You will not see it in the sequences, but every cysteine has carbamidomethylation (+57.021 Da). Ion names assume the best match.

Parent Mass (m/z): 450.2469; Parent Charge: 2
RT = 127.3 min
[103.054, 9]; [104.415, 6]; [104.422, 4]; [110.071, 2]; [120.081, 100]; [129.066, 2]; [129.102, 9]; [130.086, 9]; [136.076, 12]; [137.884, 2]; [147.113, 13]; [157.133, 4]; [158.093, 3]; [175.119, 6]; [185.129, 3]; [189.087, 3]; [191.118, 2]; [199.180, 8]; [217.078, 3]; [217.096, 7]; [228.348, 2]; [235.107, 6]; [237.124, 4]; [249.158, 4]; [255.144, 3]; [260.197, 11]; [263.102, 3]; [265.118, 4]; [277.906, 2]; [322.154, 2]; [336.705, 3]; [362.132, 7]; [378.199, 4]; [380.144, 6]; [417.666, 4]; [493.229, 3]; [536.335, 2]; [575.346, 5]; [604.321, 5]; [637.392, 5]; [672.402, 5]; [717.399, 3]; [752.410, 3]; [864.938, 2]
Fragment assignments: 147.113: y1 +K; 260.197: y2 +I; 536.335: y4 +YI; 637.392: y5 +T; 752.410: y6 +D; 263.102: b2 +FD; 129.102: y1-H2O; 130.086: y1-NH3; 235.107: a2; 237.124: internal TY-CO; 265.118: internal TY; 362.132: internal DTY-H2O; 378.199: internal TYI; 380.144: internal DTY; 493.229: internal DTYI; 120.081: immonium F; 136.076: immonium Y
Match: FDTYIIK
Conf.: 0.99
Competing matches: none in contention
Formula: C44H66N8O12; Mass error: -0.9 ppm; Explained intensity: 66%; Bond coverage: 5 of 6; Precursor neutral mass: 898.479 Da; Order not shown by the fragments: Y4-I5

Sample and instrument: The origin of the sample is Bordetella bronchiseptica. Digest: trypsin. Analysis was carried out on Q Exactive.